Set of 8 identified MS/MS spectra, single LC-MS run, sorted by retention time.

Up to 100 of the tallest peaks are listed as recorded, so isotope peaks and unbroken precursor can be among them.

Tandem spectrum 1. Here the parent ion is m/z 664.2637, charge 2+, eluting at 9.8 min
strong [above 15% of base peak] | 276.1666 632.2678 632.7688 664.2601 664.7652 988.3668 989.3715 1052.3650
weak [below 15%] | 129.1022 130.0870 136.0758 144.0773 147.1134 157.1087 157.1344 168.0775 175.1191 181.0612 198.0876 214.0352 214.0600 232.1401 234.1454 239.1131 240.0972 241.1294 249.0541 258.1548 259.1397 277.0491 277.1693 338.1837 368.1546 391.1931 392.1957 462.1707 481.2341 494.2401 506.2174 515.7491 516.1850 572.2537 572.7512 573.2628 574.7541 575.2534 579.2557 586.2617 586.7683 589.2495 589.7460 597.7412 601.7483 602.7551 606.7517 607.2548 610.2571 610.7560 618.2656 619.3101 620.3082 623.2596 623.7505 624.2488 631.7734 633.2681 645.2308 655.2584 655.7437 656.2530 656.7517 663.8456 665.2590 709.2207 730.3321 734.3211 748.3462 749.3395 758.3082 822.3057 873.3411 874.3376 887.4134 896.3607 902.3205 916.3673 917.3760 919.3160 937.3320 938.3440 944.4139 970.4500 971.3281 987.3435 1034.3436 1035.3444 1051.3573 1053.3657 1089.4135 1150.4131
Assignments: y1 +R 175.12; y2 +T 276.17; y3 +D 391.19; y4 +D 506.22; y5 +L 619.31; y6 +E 748.35; y9(2+) +C[+58.0055]M[+15.9949]R 606.75; b2 +DC[+58.0055] 277.05; b5 +M[+15.9949]RE 709.22; b6 +L 822.31; b7 +D 937.33; b8 +D 1052.37; y1-18 157.11; y2-18 258.15; y2-17 259.14; y6-18 730.33; y7-17 887.41; y9-64(2+) 574.75; y9-18(2+) 597.74; b4-64 516.19; b5-64 645.23; b6-64 758.31; b7-64 873.34; b8-64 988.37; b8-18 1034.34; b9-64 1089.41; a2 249.05; precursor-64(2+) 632.27; precursor-18(2+) 655.26; y2+i 277.17; y3+i 392.20; y9-64(2+)+i 575.25; y9(2+)+i 607.25; y5+i 620.31; precursor-64(2+)+i 632.77; precursor-64(2+)+2i 633.27; b7-64+i 874.34; b8-64+i 989.37; b8-18+i 1035.34; b8+i 1053.37
Leading candidate: DC[+58.0055]M[+15.9949]RELDDTR
Match probability: 0.90

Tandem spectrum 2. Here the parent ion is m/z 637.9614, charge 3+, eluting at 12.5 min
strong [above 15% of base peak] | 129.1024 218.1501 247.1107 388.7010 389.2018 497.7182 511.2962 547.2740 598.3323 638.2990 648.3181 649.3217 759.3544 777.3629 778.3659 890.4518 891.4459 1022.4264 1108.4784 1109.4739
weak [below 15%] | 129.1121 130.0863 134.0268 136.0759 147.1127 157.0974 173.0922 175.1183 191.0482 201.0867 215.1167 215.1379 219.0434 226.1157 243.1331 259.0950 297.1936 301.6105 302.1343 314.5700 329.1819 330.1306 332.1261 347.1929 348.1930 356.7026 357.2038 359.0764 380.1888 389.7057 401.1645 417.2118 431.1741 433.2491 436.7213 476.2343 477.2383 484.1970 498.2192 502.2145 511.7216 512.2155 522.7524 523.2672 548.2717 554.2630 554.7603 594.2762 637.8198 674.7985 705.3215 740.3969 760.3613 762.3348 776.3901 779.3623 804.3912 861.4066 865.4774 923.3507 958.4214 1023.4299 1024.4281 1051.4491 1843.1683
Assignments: y1 +K 147.11; y2 +A 218.15; y3 +E 347.19; y4 +E 476.23; y5 +A 547.27; y6 +T 648.32; y7 +E 777.36; y8 +L 890.45; y9 +C[+58.0055] 1051.45; y10 +G 1108.48; b2(2+) +KK 129.10; b6 705.32; b7 +V 804.39; b8 +G 861.41; b9 +C[+58.0055] 1022.43; b9(2+) 511.72; y1-17 130.09; y3-18 329.18; y7-18 759.35; y8-18(2+) 436.72; b7-64 740.40; b12-17(2+) 674.80; internal-GV 157.10; internal-TA 173.09; internal-GC[+58.0055]-28 191.05; internal-AE 201.09; internal-LE-28 215.14; internal-GC[+58.0055] 219.04; internal-LE 243.13; internal-ETA 302.13; internal-AEE 330.13; internal-GC[+58.0055]L 332.13; internal-EDGV 401.16; internal-ETAE 431.17; y3+i 348.19; y4+i 477.24; y6+i 649.32; y7-18+i 760.36; y7+i 778.37; y7+2i 779.36; b9+i 1023.43; b9+2i 1024.43; y10+i 1109.47
Leading candidate: KKM[+15.9949]EDGVGC[+58.0055]LETAEEAK
Match probability: 0.90

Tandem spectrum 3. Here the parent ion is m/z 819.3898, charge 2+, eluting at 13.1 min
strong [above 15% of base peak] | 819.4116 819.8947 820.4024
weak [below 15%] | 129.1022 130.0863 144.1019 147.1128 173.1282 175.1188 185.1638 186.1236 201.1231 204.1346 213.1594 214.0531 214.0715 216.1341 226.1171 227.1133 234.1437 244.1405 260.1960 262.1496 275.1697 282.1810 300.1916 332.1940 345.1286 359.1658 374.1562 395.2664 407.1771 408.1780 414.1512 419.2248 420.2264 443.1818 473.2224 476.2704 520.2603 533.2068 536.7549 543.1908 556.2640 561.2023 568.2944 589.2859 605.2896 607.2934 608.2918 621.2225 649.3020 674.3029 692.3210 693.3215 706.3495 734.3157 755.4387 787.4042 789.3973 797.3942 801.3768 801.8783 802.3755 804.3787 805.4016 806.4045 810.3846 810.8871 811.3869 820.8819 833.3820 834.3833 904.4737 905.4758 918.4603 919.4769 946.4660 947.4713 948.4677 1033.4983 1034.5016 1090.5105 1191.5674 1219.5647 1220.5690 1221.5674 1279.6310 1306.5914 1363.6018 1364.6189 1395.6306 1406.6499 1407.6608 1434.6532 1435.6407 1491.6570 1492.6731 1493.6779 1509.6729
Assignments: y1 +K 147.11; y2 +G 204.13; y3 +A 275.17; y4 +G 332.19; y5 +S 419.22; y7 +GE 605.29; y8 +S 692.32; y9 +I 805.40; y10 +V 904.47; y13 +TC[+58.0055]I 1279.63; b2 +SR 244.14; b3 +D 359.17; b5 +TC[+58.0055] 621.22; b6 +I 734.32; b7 +V 833.38; b8 +I 946.47; b9 +S 1033.50; b10 +G 1090.51; b11 +E 1219.56; b12 +S 1306.59; b13 +G 1363.60; b14 +A 1434.65; b15 +G 1491.66; y1-18 129.10; y1-17 130.09; y2-18 186.12; y8-18 674.30; y9-18 787.40; b2-17 227.11; b10-18(2+) 536.75; a11 1191.57; a14 1406.65; precursor-18(2+) 810.38; internal-IS-28 173.13; internal-IV-28 185.16; internal-IS 201.12; internal-IV 213.16; internal-VIS-18 282.18; internal-VIS 300.19; y5+i 420.23; y8+i 693.32; y9+i 806.40; precursor-18(2+)+i 810.89; precursor-18(2+)+2i 811.39; b7+i 834.38; y10+i 905.48; b8+i 947.47; b8+2i 948.47; b9+i 1034.50; b11+i 1220.57; b11+2i 1221.57; a14+i 1407.66; b15+i 1492.67; b15+2i 1493.68
Leading candidate: SRDTC[+58.0055]IVISGESGAGK
Match probability: 0.90

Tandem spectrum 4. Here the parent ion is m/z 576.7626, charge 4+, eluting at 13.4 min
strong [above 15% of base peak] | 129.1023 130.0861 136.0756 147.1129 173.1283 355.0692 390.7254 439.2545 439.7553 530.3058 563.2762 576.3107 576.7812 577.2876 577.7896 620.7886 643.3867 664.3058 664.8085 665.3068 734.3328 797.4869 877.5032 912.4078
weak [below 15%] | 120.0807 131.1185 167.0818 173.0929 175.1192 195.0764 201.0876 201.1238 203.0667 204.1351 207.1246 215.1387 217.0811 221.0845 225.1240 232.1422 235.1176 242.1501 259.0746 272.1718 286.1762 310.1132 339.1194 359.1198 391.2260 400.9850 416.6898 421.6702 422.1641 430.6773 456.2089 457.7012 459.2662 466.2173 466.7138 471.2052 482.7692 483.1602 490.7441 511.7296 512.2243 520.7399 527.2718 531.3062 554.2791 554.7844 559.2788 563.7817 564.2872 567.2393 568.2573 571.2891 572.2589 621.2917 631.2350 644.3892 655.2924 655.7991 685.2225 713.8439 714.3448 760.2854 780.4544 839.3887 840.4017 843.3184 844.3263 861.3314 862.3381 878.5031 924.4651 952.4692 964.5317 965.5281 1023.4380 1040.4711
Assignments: y1 +R 175.12; y2 +G 232.14; y4 +NI 459.27; y5 +A 530.31; y6 +I 643.39; y7 +H 780.45; y7(2+) 390.73; y8 +P 877.50; y8(2+) 439.25; y9 +S 964.53; y9(2+) 482.77; y10(2+) +C[+58.0055] 563.28; y11(2+) +D 620.79; y12(2+) +S 664.31; y13(2+) +V 713.84; y10-18(2+) 554.28; y12-18(2+) 655.29; b2-17 259.07; b5-17 631.24; b6-17 760.29; b7-17 861.33; b7-18(2+) 430.68; precursor-18(4+) 572.26; y7(2+)+i 391.23; y8(2+)+i 439.76; y5+i 531.31; y10-18(2+)+i 554.78; y10(2+)+i 563.78; y10(2+)+2i 564.29; y11(2+)+i 621.29; y6+i 644.39; y12-18(2+)+i 655.80; y12(2+)+i 664.81; y12(2+)+2i 665.31; y13(2+)+i 714.34; b7-17+i 862.34; y8+i 878.50; y9+i 965.53
Leading candidate: QM[+15.9949]EKDETVSDC[+58.0055]SPHIANIGR
Match probability: 0.90

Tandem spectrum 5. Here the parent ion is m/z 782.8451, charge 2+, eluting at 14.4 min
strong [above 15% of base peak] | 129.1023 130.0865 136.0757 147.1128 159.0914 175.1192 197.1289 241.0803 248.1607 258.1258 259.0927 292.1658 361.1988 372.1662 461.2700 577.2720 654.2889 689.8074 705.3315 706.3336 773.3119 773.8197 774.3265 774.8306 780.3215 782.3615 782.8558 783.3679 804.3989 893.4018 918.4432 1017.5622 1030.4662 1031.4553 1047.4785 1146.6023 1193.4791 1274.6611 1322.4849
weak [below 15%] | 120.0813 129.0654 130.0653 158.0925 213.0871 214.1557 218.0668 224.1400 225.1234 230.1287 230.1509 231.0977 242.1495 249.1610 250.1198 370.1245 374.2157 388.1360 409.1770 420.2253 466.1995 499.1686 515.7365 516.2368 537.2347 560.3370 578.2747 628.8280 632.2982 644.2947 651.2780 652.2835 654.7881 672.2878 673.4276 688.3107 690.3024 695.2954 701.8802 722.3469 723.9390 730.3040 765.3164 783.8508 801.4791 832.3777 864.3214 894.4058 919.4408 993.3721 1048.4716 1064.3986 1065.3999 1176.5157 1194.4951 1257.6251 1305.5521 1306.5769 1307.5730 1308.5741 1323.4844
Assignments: y1 +K 147.11; y2 +T 248.16; y3 +C[+58.0055] 409.18; y4 +G 466.20; y5 +A 537.23; y6 +N 651.28; y7 +E 780.32; y8 +L 893.40; y9 +H 1030.47; y9(2+) 515.74; y11 +NY 1307.57; y11(2+) 654.29; y12(2+) +A 689.81; b2 +WA 258.13; b3 +N 372.17; b5 +YH 672.29; y1-18 129.10; y1-17 130.09; y2-18 230.15; a2 230.13; a5 644.29; precursor-17(2+) 774.33; imm Y 136.08; imm W 159.09; y9(2+)+i 516.24; y6+i 652.28; y11(2+)+i 654.79; precursor-17(2+)+i 774.83; y8+i 894.41; y11+i 1308.57
Leading candidate: WANYHLENAGC[+58.0055]TK
Match probability: 0.90

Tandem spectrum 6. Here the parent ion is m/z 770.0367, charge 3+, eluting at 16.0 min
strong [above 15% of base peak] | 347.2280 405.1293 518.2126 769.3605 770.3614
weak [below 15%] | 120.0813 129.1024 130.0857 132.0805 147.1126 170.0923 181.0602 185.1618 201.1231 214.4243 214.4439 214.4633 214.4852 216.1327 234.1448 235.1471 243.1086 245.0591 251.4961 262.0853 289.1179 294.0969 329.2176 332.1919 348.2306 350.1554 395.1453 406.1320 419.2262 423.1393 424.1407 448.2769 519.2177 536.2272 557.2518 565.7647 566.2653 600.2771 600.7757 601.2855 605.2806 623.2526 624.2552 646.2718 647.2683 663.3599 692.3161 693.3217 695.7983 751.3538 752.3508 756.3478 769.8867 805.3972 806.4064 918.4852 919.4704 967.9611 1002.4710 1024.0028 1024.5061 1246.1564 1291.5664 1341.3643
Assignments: y1 +K 147.11; y4 +GAG 332.19; y5 +S 419.23; y7 +GE 605.28; y8 +S 692.32; y9 +I 805.40; y10 +I 918.49; y19(2+) 1024.00; b2 +NM[+15.9949] 262.09; b8 1002.47; b9(2+) +Q 565.76; b10(2+) +C[+58.0055] 646.27; b11(2+) +V 695.80; y1-18 129.10; y1-17 130.09; b2-17 245.06; b9-17(2+) 557.25; b9(2+)+i 566.27; y8+i 693.32; y9+i 806.41; y19(2+)+i 1024.51
Leading candidate: NM[+15.9949]IIDRENQC[+58.0055]VIISGESGAGK
Match probability: 0.90

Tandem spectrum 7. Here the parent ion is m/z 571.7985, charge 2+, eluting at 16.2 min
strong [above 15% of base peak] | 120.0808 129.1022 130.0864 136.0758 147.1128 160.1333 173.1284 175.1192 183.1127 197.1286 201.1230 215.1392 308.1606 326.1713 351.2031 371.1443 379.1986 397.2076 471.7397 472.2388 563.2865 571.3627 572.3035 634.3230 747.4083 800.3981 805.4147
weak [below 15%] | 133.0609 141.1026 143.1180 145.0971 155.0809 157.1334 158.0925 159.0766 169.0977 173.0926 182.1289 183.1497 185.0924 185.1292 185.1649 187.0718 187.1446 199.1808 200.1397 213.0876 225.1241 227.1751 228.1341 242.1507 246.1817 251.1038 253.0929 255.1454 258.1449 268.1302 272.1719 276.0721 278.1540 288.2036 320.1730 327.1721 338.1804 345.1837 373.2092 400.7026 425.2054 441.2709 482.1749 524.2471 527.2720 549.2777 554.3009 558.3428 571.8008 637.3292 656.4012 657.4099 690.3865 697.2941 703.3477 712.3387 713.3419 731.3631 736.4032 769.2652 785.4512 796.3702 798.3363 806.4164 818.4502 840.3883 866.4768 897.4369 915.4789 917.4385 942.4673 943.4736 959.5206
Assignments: y1 +K 147.11; y2 +V 246.18; y6 690.39; y7 +D 805.41; y8 +H 942.47; y8(2+) 471.74; b2 +SL 201.12; b3 +H 338.18; b5 +DA 524.25; b6 +L 637.33; b7 +C[+58.0055] 798.34; y1-18 129.10; y1-17 130.09; b2-18 183.11; b3-18 320.17; a2 173.13; precursor-17(2+) 563.29; precursor(2+) 571.80; y8(2+)+i 472.24; y7+i 806.42; y8+i 943.47
Leading candidate: SLHDALC[+58.0055]VVK
Match probability: 0.90

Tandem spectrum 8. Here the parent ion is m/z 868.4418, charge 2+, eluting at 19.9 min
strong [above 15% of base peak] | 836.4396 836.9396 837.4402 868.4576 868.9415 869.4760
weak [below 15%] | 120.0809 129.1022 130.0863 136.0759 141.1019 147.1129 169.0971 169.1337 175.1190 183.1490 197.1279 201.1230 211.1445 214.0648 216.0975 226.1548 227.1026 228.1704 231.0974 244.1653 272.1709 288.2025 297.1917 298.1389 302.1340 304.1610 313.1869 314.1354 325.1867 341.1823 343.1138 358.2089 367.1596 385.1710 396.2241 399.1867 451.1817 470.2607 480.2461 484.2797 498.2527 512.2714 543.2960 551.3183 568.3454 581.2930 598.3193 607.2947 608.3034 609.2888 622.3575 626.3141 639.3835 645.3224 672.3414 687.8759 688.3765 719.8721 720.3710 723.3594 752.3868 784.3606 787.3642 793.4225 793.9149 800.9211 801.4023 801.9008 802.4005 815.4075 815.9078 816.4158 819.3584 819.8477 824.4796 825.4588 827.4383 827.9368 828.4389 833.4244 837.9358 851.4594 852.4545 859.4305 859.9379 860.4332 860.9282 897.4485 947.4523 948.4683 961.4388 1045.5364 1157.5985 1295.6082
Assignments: y1 +R 175.12; y2 +E 304.16; y4 +M(ox)R 607.29; y11(2+) 719.87; b2 +AP 169.10; b3 +E 298.14; b4 +S 385.17; b5 +L 498.25; b6 +F 645.32; y4-64 543.30; y5-64 672.34; y7-17 961.44; b4-18 367.16; b5-18 480.25; a2 141.10; a5 470.26; precursor-64(2+) 836.44; precursor-18(2+) 859.43; imm F 120.08; y11(2+)+i 720.37; precursor-64(2+)+i 836.94; precursor-64(2+)+2i 837.44; precursor-64(2+)+3i 837.94; precursor-18(2+)+i 859.94; precursor-18(2+)+2i 860.43; precursor-18(2+)+3i 860.93
Leading candidate: APESLFLLEEM(ox)RER
Match probability: 0.90
Modified residues: oxidation on M11
Cleavages seen: 8 of 13

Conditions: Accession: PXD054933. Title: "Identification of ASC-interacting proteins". Taxon: Mus musculus. Experimental condition: material: bone marrow-derived macrophages; genotype: wild type; treatment: LPS plus ATP; dose: LPS 500 ng/mL, ATP 5 mM; extract: anti-ASC immunoprecipitation. Cleavage enzyme: trypsin. Precursors were fragmented using HCD; instrument: Q Exactive HF.